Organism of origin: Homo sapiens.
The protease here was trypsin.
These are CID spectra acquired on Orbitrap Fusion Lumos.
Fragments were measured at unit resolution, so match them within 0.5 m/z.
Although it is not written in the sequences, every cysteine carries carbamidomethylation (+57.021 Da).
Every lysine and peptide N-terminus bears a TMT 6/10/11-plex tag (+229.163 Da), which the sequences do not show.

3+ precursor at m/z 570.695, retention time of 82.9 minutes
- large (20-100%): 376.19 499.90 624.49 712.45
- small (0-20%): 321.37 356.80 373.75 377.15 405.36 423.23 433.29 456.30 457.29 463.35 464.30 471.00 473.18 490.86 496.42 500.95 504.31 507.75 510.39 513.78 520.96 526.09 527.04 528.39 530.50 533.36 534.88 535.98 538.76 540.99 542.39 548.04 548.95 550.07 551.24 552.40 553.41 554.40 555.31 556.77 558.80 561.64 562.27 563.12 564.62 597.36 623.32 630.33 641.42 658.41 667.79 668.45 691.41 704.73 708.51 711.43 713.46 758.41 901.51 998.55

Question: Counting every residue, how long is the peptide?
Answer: Residues: 12.

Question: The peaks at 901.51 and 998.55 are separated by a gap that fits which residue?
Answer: Gap of 97.04 observed, consistent with residue mass 97.05 for proline (P).

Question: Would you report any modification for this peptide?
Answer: No, none.

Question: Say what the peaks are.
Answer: y1 at 376.19, y2 at 463.35, y6 at 901.51, y7 at 998.55, y7²⁺ at 499.90, b3 at 542.39, b4 at 641.42, b5 at 712.45, b11²⁺ at 667.79, b10²⁺ or b4-NH3 at 624.49, y1 iso1 at 377.15, y2 iso1 at 464.30, b5 iso1 at 713.46

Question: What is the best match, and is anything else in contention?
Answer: VVNVAPPLDLSK
Est. probability: 99%
Other possibilities: none

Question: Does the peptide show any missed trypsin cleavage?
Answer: No, none.

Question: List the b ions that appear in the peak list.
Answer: b3, b4, b5 and b11.